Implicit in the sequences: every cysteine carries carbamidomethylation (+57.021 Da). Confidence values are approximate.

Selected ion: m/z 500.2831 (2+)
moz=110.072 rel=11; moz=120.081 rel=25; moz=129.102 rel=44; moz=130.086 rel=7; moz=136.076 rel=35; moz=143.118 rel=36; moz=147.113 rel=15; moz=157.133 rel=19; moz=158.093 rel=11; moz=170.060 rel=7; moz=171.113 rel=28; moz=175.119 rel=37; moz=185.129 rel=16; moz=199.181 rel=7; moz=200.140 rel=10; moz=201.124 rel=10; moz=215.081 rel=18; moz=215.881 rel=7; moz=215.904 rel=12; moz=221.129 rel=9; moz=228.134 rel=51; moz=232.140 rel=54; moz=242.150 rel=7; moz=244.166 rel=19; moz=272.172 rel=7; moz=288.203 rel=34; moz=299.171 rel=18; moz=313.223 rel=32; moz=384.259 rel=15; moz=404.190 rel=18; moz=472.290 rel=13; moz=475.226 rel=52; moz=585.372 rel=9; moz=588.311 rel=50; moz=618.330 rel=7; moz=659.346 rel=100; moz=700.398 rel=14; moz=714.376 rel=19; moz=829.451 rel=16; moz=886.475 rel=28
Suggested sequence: LGGIALAGDGR
Confidence: confident, 99%
Modified residues: none
Monoisotopic mass: 998.5509 Da
Error: +0.8 ppm
Explained intensity: 60%
Bonds covered: 9 of 10
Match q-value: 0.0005
Neutral mass: 998.552 Da
Fragment ions: 143.118 (a2), 157.133 (internal IA-CO), 158.093 (y1-NH3), 171.113 (b2), 175.119 (y1), 185.129 (internal IA), 200.140 (a3), 228.134 (b3), 232.140 (y2), 242.150 (internal GIA), 299.171 (internal GGIA), 404.190 (y4), 475.226 (y5), 588.311 (y6), 659.346 (y7), 829.451 (y9), 886.475 (y10)

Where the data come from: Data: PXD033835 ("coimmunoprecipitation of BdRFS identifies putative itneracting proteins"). Sample origin: Brachypodium distachyon. Sample details: material: leaf; health: healthy; extract: co-immunoprecipitation eluate, in-gel trypsin digest. Digestion enzyme: trypsin. Measurements were performed with Q Exactive HF as the instrument. Multiply charged fragments may be listed at their singly charged m/z, since the data were charge-deconvoluted.